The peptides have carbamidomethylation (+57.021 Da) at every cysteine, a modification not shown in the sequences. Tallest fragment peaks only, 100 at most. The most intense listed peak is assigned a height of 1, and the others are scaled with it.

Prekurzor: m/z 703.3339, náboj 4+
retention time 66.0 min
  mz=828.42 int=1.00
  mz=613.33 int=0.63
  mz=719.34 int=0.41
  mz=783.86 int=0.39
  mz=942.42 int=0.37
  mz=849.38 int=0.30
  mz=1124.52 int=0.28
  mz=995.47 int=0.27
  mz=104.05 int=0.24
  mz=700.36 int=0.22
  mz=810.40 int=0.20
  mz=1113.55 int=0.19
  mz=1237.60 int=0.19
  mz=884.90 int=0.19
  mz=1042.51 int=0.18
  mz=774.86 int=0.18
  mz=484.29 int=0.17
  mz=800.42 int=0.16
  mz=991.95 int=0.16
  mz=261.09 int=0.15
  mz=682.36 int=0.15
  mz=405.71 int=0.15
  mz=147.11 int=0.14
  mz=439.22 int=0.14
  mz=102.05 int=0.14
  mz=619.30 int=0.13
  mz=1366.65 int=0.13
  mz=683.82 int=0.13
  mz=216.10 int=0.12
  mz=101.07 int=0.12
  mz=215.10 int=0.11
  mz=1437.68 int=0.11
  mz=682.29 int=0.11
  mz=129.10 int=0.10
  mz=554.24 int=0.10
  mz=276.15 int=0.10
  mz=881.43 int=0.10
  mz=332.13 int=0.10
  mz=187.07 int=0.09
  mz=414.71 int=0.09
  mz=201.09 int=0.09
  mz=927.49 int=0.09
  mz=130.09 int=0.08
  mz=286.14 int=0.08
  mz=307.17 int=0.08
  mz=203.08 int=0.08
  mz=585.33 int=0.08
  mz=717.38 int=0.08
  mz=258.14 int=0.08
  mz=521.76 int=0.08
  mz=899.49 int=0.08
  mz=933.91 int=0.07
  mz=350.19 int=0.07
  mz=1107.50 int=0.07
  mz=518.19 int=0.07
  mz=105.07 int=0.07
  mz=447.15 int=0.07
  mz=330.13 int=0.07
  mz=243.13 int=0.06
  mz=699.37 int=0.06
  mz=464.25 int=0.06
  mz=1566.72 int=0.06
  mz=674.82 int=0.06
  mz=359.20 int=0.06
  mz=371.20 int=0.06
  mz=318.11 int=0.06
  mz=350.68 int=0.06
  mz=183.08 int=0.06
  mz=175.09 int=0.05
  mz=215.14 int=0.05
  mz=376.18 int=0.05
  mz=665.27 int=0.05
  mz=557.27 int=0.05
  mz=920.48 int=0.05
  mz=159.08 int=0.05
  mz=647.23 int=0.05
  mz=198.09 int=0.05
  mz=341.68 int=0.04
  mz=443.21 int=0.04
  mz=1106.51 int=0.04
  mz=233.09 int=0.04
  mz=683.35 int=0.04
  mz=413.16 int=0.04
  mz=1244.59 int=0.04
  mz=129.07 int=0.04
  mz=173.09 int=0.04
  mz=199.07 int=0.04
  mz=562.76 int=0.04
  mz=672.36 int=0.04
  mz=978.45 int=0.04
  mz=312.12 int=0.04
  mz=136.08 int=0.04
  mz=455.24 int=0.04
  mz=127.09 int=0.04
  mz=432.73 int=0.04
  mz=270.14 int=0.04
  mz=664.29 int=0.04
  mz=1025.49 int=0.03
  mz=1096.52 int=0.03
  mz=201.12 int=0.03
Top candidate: VRDLESQVDAMEAELEN(deam)AKLEYEK [likely, 65%]; none of these [unlikely, 35%]
Neutral mass: 2809.306 Da
Matched peaks: y1 147.11, y2 276.15, y3 439.22, b3 371.20, b4 484.29, b5 613.33, b5++ 307.17, b6 700.36, b6++ 350.68, b7 828.42, b7++ 414.71, b8 927.49, b8++ 464.25, b9 1042.51, b9++ 521.76, b10 1113.55, b10++ 557.27, b11 1244.59, y1-H2O 129.10, y1-NH3 130.09, y2-H2O 258.14, y16-NH3++ 933.91, b6-H2O++ 341.68, b7-H2O++ 405.71, b8-H2O++ 455.24, b9-NH3 1025.49, b10-NH3 1096.52, a5 585.33, a6 672.36, a7 800.42, a8 899.49, internal DA-CO 159.08, internal EA-CO 173.09, internal AM-CO 175.09, internal EA-H2O 183.08, internal DA 187.07, internal SQ-H2O 198.09, internal EA 201.09, internal AM 203.08, internal VD 215.10, internal LE-CO 215.14, internal SQ 216.10, internal ME-CO 233.09, internal LE 243.13, internal ME 261.09, internal VDA 286.14, internal EAE-H2O 312.12, internal DAM 318.11, internal EAE 330.13, internal AME 332.13, internal EAEL 443.21, internal DAME 447.15, Q immonium 101.07, E immonium 102.05, M immonium 104.05, Y immonium 136.08

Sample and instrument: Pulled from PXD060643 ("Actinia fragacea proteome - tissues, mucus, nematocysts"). This sample is of Actinia fragacea origin. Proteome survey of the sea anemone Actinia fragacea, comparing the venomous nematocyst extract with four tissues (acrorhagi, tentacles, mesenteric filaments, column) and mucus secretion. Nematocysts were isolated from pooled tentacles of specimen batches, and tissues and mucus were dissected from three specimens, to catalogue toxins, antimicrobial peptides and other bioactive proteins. Sample conditions: extract: SDT buffer protein extract, trypsin digest. The protease here was trypsin. Instrument and fragmentation method: Q Exactive HF, HCD.